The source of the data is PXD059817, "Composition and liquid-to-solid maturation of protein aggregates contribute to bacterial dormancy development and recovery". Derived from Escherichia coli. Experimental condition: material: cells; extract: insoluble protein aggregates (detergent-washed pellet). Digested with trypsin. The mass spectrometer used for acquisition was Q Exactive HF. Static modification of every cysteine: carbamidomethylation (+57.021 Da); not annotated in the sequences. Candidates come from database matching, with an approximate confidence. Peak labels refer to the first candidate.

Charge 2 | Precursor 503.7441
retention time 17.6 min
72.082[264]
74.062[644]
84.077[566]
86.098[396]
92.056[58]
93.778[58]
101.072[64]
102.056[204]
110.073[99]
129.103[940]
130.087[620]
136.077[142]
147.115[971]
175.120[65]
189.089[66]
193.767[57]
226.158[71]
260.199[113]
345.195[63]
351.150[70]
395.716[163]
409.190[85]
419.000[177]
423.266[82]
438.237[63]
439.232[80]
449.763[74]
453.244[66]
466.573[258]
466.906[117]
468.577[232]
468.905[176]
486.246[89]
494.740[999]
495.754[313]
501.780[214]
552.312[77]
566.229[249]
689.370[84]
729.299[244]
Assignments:
precursor-H2O++	494.74
y1	147.12
y1-H2O	129.10
T immonium	74.06
y1-NH3	130.09
L/I immonium	86.10
b5-H2O	566.23
b6-H2O	729.30
a1	102.06
y6++	395.72
Y immonium	136.08
y2	260.20
H immonium	110.07
y5	689.37
y3	423.27
y7++	439.23
y4	552.31
a2	189.09
y5++	345.20
Best candidate: ESTHEYLK
Match probability: 99%
Mods: none; Elemental formula: C44H67N11O16; Explained intensity: 67%; Protein match: Probable acrylyl-CoA reductase AcuI (acuI, P26646); Position in protein: 181-188; Precursor neutral mass: 1005.474 Da; Stretches of unproven order: none